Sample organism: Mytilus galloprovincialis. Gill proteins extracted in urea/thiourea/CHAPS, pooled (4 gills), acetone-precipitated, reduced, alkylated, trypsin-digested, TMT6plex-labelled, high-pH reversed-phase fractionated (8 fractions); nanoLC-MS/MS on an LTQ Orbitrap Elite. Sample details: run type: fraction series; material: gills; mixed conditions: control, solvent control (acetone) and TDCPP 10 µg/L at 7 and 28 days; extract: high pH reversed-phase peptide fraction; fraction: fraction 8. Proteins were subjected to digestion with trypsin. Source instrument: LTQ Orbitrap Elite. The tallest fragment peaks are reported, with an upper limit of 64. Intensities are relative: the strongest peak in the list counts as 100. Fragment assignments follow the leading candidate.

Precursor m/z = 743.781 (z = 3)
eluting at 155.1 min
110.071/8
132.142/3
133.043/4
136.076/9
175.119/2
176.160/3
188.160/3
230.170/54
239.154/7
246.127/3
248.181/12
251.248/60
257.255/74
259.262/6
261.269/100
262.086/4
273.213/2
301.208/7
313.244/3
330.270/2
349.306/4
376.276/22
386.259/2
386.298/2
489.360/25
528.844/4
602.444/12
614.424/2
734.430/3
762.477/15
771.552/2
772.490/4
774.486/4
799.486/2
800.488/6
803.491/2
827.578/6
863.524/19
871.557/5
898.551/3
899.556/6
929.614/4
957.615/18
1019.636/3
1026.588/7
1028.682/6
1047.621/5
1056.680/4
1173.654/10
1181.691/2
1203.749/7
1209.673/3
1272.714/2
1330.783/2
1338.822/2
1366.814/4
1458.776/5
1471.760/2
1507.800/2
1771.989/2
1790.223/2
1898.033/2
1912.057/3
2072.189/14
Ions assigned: 376.28: y1, 489.36: y2, 602.44: y3, 762.48: y4, 863.52: y5, 1026.59: y6, 1173.65: y7, 1272.71: y8, 1458.78: y10, 301.21: b1, 771.55: b3, 957.62: b5, 1056.68: b6, 528.84: b6++, 1203.75: b7, 1366.81: b8, 734.43: b9++, 273.21: a1, 386.30: a2, 929.61: a5, 1028.68: a6, 1338.82: a8, 133.04: Imm-C(cam), 136.08: Imm-Y, 230.17: intact tag
Leading candidate: [TMT6plex]-ALK[TMT6plex]GEVFYTC[Carbamidomethyl]LLK[TMT6plex] - 99%
Formula: C96[13C]12H176N19[15N]3O25S
Calculated mass: 2228.3211 Da
Bond coverage: 10 of 12
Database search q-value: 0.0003
From protein: Death domain-containing protein (MGAL_10B058977, A0A8B6G482)
Location: 80-92
Observed mass: 2228.321 Da
Order not fixed by the main ion series: L2-K3, G4-E5